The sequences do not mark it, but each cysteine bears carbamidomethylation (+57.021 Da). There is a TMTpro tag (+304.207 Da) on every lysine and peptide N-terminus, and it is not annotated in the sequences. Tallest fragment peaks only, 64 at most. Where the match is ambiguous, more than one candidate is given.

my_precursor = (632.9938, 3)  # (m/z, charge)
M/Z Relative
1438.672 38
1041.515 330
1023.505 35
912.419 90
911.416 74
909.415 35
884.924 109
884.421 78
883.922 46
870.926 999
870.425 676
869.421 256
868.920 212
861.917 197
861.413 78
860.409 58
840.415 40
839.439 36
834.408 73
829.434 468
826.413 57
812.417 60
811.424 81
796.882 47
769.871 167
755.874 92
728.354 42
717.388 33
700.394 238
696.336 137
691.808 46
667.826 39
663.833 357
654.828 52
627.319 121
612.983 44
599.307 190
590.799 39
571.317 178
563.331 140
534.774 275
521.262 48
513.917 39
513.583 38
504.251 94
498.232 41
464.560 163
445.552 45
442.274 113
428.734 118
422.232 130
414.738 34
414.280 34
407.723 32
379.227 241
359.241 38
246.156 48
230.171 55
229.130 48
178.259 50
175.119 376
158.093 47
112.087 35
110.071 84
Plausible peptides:
* HEERPDEHGFIAR (confidence 0.99)
Chemical formula: C76[13C]7H126N24[15N]2O25
Theoretical neutral mass: 1895.9563 Da
Intensity explained: 49%
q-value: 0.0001
Source protein: Heat shock protein beta-6 (Hspb6, Q5EBG6)
Residues: 103-115
Residues whose order the peaks leave open: P5-D6
Peak assignments: {"110.071": "Imm-H", "112.087": "Imm-R-NH3", "158.093": "y1-NH3", "175.119": "y1", "229.130": "y2-NH3", "246.156": "y2", "359.241": "y3", "414.280": "a1", "428.734": "b4²⁺", "442.274": "b1", "498.232": "internal ERPD", "521.262": "y9²⁺", "534.774": "b6²⁺", "563.331": "y5", "571.317": "b2", "590.799": "y10-NH3²⁺", "599.307": "y10²⁺", "627.319": "precursor-NH3³⁺", "654.828": "y11-H2O²⁺", "663.833": "y11²⁺", "667.826": "b8²⁺", "696.336": "b9²⁺", "700.394": "y6", "728.354": "y12²⁺", "769.871": "b10²⁺", "811.424": "y7-H2O", "826.413": "b11²⁺", "829.434": "y7", "839.439": "b4-NH3", "1023.505": "y9-H2O", "1041.515": "y9", "1438.672": "y12-NH3"}

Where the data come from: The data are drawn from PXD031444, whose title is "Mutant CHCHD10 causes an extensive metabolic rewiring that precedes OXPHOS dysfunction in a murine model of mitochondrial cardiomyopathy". Sample: Mus musculus. Sample details: material: heart. Digested with trypsin. Data were collected with HCD fragmentation on Orbitrap Fusion Lumos.